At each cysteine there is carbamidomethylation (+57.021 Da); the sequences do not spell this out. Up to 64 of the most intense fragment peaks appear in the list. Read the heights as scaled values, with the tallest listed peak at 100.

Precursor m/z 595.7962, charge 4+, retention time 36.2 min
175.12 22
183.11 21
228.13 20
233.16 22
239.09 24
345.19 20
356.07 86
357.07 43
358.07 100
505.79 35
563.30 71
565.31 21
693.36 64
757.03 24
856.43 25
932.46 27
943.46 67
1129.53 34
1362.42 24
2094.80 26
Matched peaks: 175.12 [y1]; 565.31 [y5]; 693.36 [y7]; 856.43 [y8]; 943.46 [y9]; 1129.53 [y10]; 228.13 [b2]
Proposed peptide: LNMNLREDKHWSYGAGSFVR
Probability correct: 90%
Modifications: none | Elemental formula: C105H158N32O30S | Error: +0.6 ppm | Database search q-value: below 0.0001 | Protein match: M16 family peptidase (CCNA_02661, A0A0H3CB39) | Position in protein: 773-792 | Organism: Caulobacter vibrioides | Measured neutral mass: 2379.156 Da | Residues whose order the peaks leave open: L1-N2, M3-H10, G14-A15, G16-V19

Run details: Species sampled: Caulobacter vibrioides. The study maps protein interaction partners of the cell-division regulator DipM and its autolysin targets in Caulobacter crescentus by crosslinking co-immunoprecipitation and mass spectrometry. These runs belong to the SdpA-FLAG bait experiment, in which the FLAG-tagged lytic transglycosylase SdpA is compared with an untagged SdpA control strain. For digestion, trypsin was used. Acquisition details: instrument Q Exactive Plus, fragmentation HCD.